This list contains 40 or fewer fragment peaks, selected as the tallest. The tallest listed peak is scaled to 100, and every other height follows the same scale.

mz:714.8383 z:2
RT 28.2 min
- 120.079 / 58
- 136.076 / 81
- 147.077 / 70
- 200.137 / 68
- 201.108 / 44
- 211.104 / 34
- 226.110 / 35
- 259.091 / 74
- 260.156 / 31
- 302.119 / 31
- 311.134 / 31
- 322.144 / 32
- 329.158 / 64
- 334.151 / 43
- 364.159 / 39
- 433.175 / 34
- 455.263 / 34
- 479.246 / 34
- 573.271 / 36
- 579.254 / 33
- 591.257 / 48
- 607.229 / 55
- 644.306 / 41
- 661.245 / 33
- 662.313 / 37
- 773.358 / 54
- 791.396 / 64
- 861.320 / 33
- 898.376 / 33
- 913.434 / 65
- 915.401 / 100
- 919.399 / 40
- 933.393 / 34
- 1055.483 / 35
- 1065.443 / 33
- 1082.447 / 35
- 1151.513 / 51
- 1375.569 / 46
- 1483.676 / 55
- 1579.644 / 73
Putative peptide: NLTDFAEQYSIQ 0.90
PTMs: none
Molecular formula: C63H93N15O23
Mass error: +3.6 ppm
Share of listed intensity explained: 34%
Cleavages seen: 4 of 11
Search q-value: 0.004
Protein: Apolipoprotein B-100 (APOB, P04114)
Residues: 2560-2571
Taxon: Homo sapiens
Measured neutral mass: 1427.662 Da
Stretches of unproven order: N1-A6, E7-Q8, Y9-S10
Peak assignments: 147.077 -> y1, 260.156 -> y2, 662.313 -> b6, 919.399 -> b8, 211.104 -> b2-NH3, 573.271 -> b5-H2O, 644.306 -> b6-H2O, 773.358 -> b7-H2O, 1065.443 -> b9-NH3, 1151.513 -> b10-H2O, 200.137 -> a2, 120.079 -> immonium F, 136.076 -> immonium Y

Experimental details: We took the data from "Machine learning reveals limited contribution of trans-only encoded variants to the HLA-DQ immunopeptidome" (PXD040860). Sample: Homo sapiens. Experimental condition: run type: fraction series; strain: IHW09061; material: HLA-homozygous B lymphoblastoid cells; medium: RPMI with 15% fetal bovine serum and sodium pyruvate; extract: HLA-DQ-bound peptides (SPVL3 antibody affinity eluate); fraction: RP-HPLC fraction 23. Take into account that no protease digestion was applied to these peptides. The spectra were recorded on TripleTOF 5600.